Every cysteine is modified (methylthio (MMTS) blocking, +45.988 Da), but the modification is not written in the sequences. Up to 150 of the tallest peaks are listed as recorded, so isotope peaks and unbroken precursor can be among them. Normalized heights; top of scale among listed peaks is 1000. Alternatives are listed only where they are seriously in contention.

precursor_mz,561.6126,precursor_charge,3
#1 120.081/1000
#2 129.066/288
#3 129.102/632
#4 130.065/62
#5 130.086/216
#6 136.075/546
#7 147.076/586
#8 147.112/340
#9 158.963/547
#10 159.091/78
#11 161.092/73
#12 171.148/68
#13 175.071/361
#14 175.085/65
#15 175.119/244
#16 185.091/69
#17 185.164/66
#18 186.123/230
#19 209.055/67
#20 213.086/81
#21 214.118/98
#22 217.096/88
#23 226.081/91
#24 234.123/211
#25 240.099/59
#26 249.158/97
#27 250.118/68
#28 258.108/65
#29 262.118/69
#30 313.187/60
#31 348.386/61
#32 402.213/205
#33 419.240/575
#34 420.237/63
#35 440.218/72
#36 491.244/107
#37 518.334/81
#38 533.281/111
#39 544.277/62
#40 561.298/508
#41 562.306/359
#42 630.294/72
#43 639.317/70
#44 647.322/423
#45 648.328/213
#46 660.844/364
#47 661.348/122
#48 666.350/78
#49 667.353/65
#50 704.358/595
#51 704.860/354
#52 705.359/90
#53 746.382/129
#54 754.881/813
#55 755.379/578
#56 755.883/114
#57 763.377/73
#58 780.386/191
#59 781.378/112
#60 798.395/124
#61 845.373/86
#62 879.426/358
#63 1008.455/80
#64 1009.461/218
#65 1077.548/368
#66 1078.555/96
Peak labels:
ion	m/z
y1 +R	175.119
y3 +PF	419.240
y4 +N	533.281
y5 +N	647.322
y6 +V	746.382
y9 +PFS	1077.548
y11++ +SR	660.844
y12++ +S	704.358
y13++ +T	754.881
y14++ +S	798.395
b2 +SS	175.071
y3-NH3	402.213
y5-NH3	630.294
b3-H2O	258.108
a2	147.076
internal-VN-CO	186.123
internal-VN	214.118
F immonium	120.081
y5 13C	648.328
y11++ 13C	661.348
y12++ 13C	704.860
y12++ 13C2	705.359
y13++ 13C	755.379
y13++ 13C2	755.883
y9 13C	1078.555
Shortlist:
- SSTSSRPFSVNNPFR	99%
Share of listed intensity explained: 55%; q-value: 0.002; Taxon: Saccharomyces cerevisiae; Precursor neutral mass: 1681.816 Da; Cleavage: one end was not made by the enzyme

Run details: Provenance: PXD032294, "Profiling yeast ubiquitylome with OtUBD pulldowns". The material is from Saccharomyces cerevisiae. The sample: material: whole cell lysate, affinity pulldown eluate; medium: YPD; time: mid-exponential phase. Peptides were generated by digestion with trypsin. The data come from Q Exactive.